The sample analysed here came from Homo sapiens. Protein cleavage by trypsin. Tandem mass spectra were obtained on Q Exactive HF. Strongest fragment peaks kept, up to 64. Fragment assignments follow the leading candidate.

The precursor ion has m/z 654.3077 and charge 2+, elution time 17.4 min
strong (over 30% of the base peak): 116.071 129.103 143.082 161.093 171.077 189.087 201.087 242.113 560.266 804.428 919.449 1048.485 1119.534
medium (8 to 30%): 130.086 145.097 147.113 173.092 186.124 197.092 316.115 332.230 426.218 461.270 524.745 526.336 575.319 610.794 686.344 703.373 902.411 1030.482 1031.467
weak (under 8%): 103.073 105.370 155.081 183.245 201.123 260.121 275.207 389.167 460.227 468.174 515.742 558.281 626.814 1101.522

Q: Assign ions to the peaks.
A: y1-H2O (129.10) | y1-NH3 (130.09) | internal TA-CO (145.10) | y1 (147.11) | internal TA-H2O (155.08) | a2 (161.09) | b2-H2O (171.08) | internal TA (173.09) | internal GK (186.12) | b2 (189.09) | internal AE (201.09) | b3-H2O (242.11) | b3 (260.12) | y2 (275.21) | internal AED (316.12) | y3 (332.23) | b4 (389.17) | y8²⁺ (460.23) | y4 (461.27) | y9-H2O²⁺ (515.74) | y9²⁺ (524.75) | y5-NH3 (558.28) | y10²⁺ (560.27) | y5 (575.32) | y11²⁺ (610.79) | y6-NH3 (686.34) | y6 (703.37) | y7 (804.43) | y8-NH3 (902.41) | y8 (919.45) | y9-H2O (1030.48) | y9-NH3 (1031.47) | y9 (1048.49) | y10-H2O (1101.52) | y10 (1119.53)

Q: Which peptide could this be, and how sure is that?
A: STAEDTQNEGKK
Est. probability: 0.99
Also possible: none

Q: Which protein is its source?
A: Translation initiation factor IF-3, mitochondrial (MTIF3, Q9H2K0), residues 56 to 67.

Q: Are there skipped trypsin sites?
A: 1 in total, after K11.

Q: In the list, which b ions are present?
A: b2, b3 and b4.

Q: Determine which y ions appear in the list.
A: y1, y2, y3, y4, y5, y6, y7, y8, y9, y10 and y11.